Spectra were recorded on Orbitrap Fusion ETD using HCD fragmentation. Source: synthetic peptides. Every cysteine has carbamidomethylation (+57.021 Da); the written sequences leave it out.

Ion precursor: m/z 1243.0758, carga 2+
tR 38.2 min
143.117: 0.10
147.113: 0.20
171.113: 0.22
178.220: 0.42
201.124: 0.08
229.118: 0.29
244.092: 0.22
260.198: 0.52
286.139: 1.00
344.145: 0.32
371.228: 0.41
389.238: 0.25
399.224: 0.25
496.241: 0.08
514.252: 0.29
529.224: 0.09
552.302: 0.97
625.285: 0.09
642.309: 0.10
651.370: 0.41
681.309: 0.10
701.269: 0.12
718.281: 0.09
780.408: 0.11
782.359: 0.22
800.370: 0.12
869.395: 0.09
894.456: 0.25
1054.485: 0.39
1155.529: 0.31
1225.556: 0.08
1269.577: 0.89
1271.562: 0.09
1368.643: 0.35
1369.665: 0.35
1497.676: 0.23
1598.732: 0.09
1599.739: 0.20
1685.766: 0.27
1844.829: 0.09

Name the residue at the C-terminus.
Lysine, symbol K.

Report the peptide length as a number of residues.
It has 22 residues.

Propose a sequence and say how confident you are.
* GLDLDQGTSTEVNTCNEVYELK (prob. 0.99)

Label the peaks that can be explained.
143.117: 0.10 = a2
147.113: 0.20 = y1
171.113: 0.22 = b2
178.220: 0.42 = ?
201.124: 0.08 = int LD-28
229.118: 0.29 = int LD
244.092: 0.22 = int DQ
260.198: 0.52 = y2
286.139: 1.00 = b3
344.145: 0.32 = int DLD
371.228: 0.41 = y3-18
389.238: 0.25 = y3
399.224: 0.25 = b4
496.241: 0.08 = b5-18
514.252: 0.29 = b5
529.224: 0.09 = ?
552.302: 0.97 = y4
625.285: 0.09 = b6-17
642.309: 0.10 = b6
651.370: 0.41 = y5
681.309: 0.10 = ?
701.269: 0.12 = ?
718.281: 0.09 = ?
780.408: 0.11 = y6
782.359: 0.22 = b8-18
800.370: 0.12 = b8
869.395: 0.09 = b9-18
894.456: 0.25 = y7
1054.485: 0.39 = y8
1155.529: 0.31 = y9
1225.556: 0.08 = ?
1269.577: 0.89 = y10
1271.562: 0.09 = ?
1368.643: 0.35 = y11
1369.665: 0.35 = y11 M+1
1497.676: 0.23 = y12
1598.732: 0.09 = y13
1599.739: 0.20 = ?
1685.766: 0.27 = y14
1844.829: 0.09 = ?

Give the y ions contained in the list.
y1, y2, y3, y4, y5, y6, y7, y8, y9, y10, y11, y12, y13 and y14.

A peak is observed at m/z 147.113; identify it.
m/z 147.113 is labelled y1, which refers to the last residue (K), charge 1+.

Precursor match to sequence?
+1.8 ppm, based on a calculated m/z of 1243.0736.